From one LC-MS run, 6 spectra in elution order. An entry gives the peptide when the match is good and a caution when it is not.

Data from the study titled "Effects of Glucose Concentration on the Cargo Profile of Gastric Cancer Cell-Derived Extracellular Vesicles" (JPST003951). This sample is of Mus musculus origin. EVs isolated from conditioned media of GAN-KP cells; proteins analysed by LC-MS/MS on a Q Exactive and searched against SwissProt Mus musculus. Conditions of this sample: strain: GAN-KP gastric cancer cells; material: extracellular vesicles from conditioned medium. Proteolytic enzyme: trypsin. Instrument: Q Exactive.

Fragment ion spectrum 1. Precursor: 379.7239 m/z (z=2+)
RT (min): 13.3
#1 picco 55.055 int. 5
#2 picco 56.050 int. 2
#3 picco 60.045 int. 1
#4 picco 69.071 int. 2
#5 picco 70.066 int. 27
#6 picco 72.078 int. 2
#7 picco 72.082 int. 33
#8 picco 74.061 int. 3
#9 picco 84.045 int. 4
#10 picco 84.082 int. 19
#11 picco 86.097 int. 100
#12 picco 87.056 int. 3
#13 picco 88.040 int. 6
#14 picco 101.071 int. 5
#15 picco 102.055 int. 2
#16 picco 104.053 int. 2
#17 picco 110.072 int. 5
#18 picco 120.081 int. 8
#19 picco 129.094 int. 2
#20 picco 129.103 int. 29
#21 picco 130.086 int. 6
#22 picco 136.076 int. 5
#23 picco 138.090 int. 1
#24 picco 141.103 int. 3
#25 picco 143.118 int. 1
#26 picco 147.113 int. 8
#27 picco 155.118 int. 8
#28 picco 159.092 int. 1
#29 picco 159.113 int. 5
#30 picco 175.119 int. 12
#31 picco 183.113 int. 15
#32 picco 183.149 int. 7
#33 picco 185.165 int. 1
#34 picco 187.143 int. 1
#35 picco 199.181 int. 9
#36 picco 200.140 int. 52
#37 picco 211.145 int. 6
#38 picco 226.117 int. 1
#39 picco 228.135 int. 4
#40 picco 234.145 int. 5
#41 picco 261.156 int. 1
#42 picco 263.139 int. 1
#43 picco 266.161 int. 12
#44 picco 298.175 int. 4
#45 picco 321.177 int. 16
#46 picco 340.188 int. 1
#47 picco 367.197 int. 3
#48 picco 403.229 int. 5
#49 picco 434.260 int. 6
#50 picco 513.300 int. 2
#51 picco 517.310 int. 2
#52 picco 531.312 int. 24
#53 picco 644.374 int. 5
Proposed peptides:
1. NLPLSSK (very strong, 98%)
Source protein: Integrin beta-5 (Itgb5, O70309) | Species: Mus musculus | Neutral mass: 757.433 Da
Peak annotations:
* 86.097 = Imm-L/I
* 200.140 = a2
* 129.103 = y1-H2O
* 70.066 = Imm-P
* 531.312 = y5
* 84.082 = Imm-K-NH3
* 321.177 = y3
* 266.161 = y5^2
* 147.113 = y1
* 183.149 = internal LP-CO
* 434.260 = y4
* 130.086 = y1-NH3
* 211.145 = internal LP
* 234.145 = y2
* 228.135 = b2
* 298.175 = internal PLS
* 87.056 = a1
* 513.300 = y5-H2O
* 60.045 = Imm-S

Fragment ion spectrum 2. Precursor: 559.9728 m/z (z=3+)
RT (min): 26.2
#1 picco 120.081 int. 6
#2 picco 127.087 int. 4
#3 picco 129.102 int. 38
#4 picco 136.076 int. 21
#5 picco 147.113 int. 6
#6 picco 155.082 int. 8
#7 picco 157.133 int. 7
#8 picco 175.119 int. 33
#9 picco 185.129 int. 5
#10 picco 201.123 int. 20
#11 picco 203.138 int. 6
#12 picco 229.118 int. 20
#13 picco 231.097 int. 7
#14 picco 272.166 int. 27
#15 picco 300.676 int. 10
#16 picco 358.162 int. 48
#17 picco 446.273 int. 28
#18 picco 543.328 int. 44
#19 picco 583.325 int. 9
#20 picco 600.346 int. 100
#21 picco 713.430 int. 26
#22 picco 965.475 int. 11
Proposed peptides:
1. KFKEMTEALGPGTIR (strong, 90%)
Source protein: Major vault protein (Mvp, Q9EQK5) | Species: Mus musculus | Neutral mass: 1676.897 Da
Peak annotations:
* 600.346 = y6
* 543.328 = y5
* 175.119 = y1
* 446.273 = y4
* 272.166 = y5^2
* 713.430 = y7
* 965.475 = b8
* 300.676 = y6^2
* 583.325 = y6-NH3
* 155.082 = internal GP
* 157.133 = internal AL-CO
* 231.097 = internal TE
* 120.081 = Imm-F
* 185.129 = internal AL
* 127.087 = internal GP-CO

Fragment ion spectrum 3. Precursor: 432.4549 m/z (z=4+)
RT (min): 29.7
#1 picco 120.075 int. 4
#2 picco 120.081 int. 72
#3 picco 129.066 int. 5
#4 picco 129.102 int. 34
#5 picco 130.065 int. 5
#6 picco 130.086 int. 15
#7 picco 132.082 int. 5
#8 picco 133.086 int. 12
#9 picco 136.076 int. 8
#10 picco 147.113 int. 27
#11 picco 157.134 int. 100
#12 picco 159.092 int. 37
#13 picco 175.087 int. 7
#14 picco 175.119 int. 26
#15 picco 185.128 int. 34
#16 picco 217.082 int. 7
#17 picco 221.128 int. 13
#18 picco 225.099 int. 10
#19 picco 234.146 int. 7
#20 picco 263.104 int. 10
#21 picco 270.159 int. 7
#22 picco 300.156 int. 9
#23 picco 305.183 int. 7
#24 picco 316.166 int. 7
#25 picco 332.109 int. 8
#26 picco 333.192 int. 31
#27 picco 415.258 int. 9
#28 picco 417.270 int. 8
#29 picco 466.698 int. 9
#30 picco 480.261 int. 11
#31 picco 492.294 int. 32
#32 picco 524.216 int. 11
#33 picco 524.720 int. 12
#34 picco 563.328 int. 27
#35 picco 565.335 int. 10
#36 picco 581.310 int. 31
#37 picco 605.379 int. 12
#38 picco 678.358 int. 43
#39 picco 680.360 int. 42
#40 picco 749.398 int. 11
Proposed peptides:
1. MKAHTM[Oxidation]TDDVTFWK (moderate, 70%)
2. M[Oxidation]KAHTMTDDVTFWK (very weak, 20%)
Too few site-determining ions to place the modification firmly.
Neutral mass: 1725.790 Da
Peak annotations, taking the likeliest candidate:
* 120.081 = Imm-F
* 159.092 = Imm-W
* 129.102 = y1-H2O
* 333.192 = y2
* 581.310 = y4
* 147.113 = y1
* 130.086 = y1-NH3
* 524.720 = b9^2+i
* 524.216 = b9^2
* 480.261 = y3
* 466.698 = b8^2
* 332.109 = internal TDD
* 316.166 = y2-NH3

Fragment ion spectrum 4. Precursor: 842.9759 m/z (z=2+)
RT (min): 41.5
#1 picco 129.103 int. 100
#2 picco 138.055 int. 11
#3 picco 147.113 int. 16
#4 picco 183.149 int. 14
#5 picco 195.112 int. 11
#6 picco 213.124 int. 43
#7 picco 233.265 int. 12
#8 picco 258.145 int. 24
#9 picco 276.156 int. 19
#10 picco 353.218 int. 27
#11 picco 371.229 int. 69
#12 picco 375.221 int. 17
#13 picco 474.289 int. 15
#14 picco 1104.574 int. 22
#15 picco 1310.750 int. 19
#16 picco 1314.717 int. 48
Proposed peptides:
1. KLEPISSDDLLVVEK (strong, 90%)
Source protein: Myoferlin (Myof, Q69ZN7) | Species: Mus musculus | Neutral mass: 1683.937 Da
Peak annotations:
* 129.103 = y1-H2O
* 371.229 = b3
* 1314.717 = y12
* 353.218 = b3-H2O
* 258.145 = y2-H2O
* 1104.574 = y10
* 276.156 = y2
* 375.221 = y3
* 147.113 = y1
* 474.289 = y4

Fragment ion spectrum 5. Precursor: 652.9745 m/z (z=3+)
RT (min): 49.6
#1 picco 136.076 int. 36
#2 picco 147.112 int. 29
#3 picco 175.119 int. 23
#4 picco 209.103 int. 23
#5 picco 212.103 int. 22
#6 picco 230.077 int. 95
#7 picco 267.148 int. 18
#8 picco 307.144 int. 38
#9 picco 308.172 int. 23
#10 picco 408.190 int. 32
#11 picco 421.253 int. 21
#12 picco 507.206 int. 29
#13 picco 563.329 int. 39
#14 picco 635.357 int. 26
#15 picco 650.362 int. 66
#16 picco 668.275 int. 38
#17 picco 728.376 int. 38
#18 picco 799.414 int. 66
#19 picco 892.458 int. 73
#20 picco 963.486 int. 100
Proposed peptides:
1. [Gln->pyro-Glu]-QPKPFFAAGNTFEMTC[Carbamidomethyl]K (strong, 90%)
Source protein: Prostaglandin F2 receptor negative regulator (Ptgfrn, Q9WV91) | Species: Mus musculus | Neutral mass: 1955.902 Da
Peak annotations:
* 799.414 = b7
* 307.144 = y2
* 668.275 = y5
* 728.376 = b6
* 408.190 = y3
* 147.112 = y1
* 507.206 = y8-NH3^2

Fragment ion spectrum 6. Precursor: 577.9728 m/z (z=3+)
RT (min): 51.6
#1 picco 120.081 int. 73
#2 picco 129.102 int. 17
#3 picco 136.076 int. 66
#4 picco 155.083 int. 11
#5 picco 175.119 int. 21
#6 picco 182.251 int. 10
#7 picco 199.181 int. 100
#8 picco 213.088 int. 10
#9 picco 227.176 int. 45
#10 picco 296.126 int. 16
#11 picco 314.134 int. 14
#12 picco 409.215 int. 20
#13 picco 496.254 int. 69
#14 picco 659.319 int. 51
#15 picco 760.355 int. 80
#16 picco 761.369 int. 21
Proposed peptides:
1. LIATFPDTLTYSAYR (strong, 90%)
Neutral mass: 1730.897 Da
Peak annotations:
* 199.181 = a2
* 760.355 = y6
* 120.081 = Imm-F
* 496.254 = y4
* 136.076 = Imm-Y
* 659.319 = y5
* 227.176 = b2
* 175.119 = y1
* 409.215 = y3
* 296.126 = internal PDT-H2O
* 314.134 = internal PDT
* 213.088 = internal PD